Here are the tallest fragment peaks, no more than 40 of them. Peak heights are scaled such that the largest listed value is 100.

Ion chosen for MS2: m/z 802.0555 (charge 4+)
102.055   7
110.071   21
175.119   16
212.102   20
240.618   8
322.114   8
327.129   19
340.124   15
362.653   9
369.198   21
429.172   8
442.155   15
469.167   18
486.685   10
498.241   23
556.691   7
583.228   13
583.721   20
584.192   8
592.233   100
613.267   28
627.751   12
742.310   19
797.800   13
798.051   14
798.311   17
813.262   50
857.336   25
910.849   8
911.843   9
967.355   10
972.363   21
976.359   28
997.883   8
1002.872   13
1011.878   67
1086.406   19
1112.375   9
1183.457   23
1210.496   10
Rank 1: SDHEDNDPSDVDQHSGSEAPNDDEDEGHR
Estimated probability: 99%
Theoretical neutral mass: 3204.2009 Da
Precursor error: -2.5 ppm
Intensity explained: 95%
Bonds covered: 17 of 28
Observed mass: 3204.193 Da
Peak assignments: 102.055 imm. E, 110.071 imm. H, 175.119 y1, 212.102 int PN, 240.618 y4-H2O²⁺, 322.114 b3-H2O, 327.129 int NDP, 340.124 b3, 362.653 y6-H2O²⁺, 369.198 y3, 429.172 y7²⁺, 442.155 int DNDP, 469.167 b4, 486.685 y8²⁺, 498.241 y4, 556.691 b10²⁺, 583.228 y10-H2O²⁺, 583.721 y10-NH3²⁺, 584.192 b5, 592.233 y10²⁺, 613.267 y5, 627.751 y11²⁺, 742.310 y6, 797.800 p-NH3⁴⁺, 798.051 p-NH3⁴⁺+i, 813.262 b7, 857.336 y7, 911.843 b17²⁺, 967.355 b18-H2O²⁺, 972.363 y8, 976.359 b18²⁺, 997.883 y18²⁺, 1002.872 b19-H2O²⁺, 1011.878 b19²⁺, 1086.406 y9, 1112.375 b10, 1183.457 y10

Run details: Derived from Homo sapiens. Conditions of this sample: method: strong cation exchange fractionation; extract: strong cation exchange peptide fraction; fraction: SCX fraction 3. Proteins were subjected to digestion with trypsin. Fragmentation | HCD.